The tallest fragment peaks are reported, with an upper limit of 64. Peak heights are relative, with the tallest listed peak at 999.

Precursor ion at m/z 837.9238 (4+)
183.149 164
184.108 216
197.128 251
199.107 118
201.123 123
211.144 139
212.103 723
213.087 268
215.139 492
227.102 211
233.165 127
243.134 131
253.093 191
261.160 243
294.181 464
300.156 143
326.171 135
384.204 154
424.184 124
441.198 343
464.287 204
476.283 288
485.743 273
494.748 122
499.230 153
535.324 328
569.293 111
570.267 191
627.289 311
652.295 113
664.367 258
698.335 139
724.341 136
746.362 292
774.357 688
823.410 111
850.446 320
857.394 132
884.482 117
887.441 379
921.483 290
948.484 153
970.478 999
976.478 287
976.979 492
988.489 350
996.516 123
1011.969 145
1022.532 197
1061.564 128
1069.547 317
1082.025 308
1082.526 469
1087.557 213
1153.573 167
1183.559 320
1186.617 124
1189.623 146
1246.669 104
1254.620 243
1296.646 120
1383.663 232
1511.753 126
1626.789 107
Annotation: b9-H2O at 970.478; internal PN at 212.103; b7 at 774.357; y17++ 13C at 976.979; internal LT at 215.139; y19++ 13C at 1082.526; y2 at 294.181; b8 at 887.441; b9 at 988.489; internal PDLD at 441.198; y5 at 535.324; y7 at 850.446; b10-H2O at 1069.547; b6 at 627.289; y19++ at 1082.025; a7 at 746.362; y8 at 921.483; y17++ at 976.478; b9-H2O++ at 485.743; internal PD at 213.087; y6 at 664.367; internal VP at 197.128; internal FL at 261.160; y11 at 1254.620; y12 at 1383.663; internal PN-CO at 184.108; b10 at 1087.557; y4 at 464.287; y9 at 1022.532; b5 at 570.267; internal HD at 253.093; y10 at 1153.573; b3 at 384.204; b4 at 499.230; internal PDLDKE at 698.335; internal PDL at 326.171; internal FL-CO at 233.165; y13 at 1511.753; b11 at 1186.617; internal PNPD at 424.184; internal TV at 201.123; b9++ at 494.748; internal PNPDLD at 652.295; internal PDLDK at 569.293; y14 at 1626.789
Candidate: FVHDAGFLTVVPNPDLDKETMTAWEAGIFK
Probability correct: 0.99
Elemental formula: C155H230N36O45S | Explained intensity: 81% | Cleavages seen: 22 of 29 | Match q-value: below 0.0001 | From protein: Ferric siderophore receptor, putative, TonB receptor family (CT1953, Q8KB41) | Residues: 624-653 | Residues whose order the peaks leave open: F1-H3, P12-N13, P14-L16, G27-I28, F29-K30

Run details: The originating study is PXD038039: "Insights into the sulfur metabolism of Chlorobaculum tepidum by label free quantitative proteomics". The sample was prepared from Chlorobaculum tepidum TLS. Sample conditions: material: whole cell lysate; time: 40 hours post incubation. The proteins underwent trypsin digestion. Fragmentation | HCD.